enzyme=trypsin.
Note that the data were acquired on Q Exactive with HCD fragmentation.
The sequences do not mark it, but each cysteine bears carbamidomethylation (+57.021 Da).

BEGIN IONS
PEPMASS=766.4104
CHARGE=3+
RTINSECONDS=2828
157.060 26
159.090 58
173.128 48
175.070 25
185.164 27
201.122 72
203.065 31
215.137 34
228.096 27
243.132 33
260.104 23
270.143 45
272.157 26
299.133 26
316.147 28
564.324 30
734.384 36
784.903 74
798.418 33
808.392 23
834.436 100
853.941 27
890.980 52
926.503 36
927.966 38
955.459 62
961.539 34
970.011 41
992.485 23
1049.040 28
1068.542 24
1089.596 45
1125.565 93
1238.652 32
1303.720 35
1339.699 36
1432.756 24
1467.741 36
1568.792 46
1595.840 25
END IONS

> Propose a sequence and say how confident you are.
LSSASAIVTGATLGIFEDNRFK
Estimated probability: 99%

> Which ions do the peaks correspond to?
564.324 y4, 808.392 y6, 955.459 y7, 1068.542 y8, 1125.565 y9, 1238.652 y10, 1339.699 y11, 1467.741 y13, 734.384 y13^2, 1568.792 y14, 784.903 y14^2, 834.436 y15^2, 890.980 y16^2, 926.503 y17^2, 970.011 y18^2, 1049.040 y20^2, 201.122 b2, 270.143 b3-18, 173.128 a2, 157.060 int. SS-18, 175.070 int. SS, 215.137 int. TL, 272.157 int. SAI

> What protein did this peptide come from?
Leucine aminopeptidase 2, chloroplastic (LOC104241851, A0A1U7Y8G1, Nicotiana sylvestris), residues 201 to 222; number of other genes with the same peptide: 1.

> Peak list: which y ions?
y4, y6, y7, y8, y9, y10, y11, y13, y14, y15, y16, y17, y18 and y20.

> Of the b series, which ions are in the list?
b2.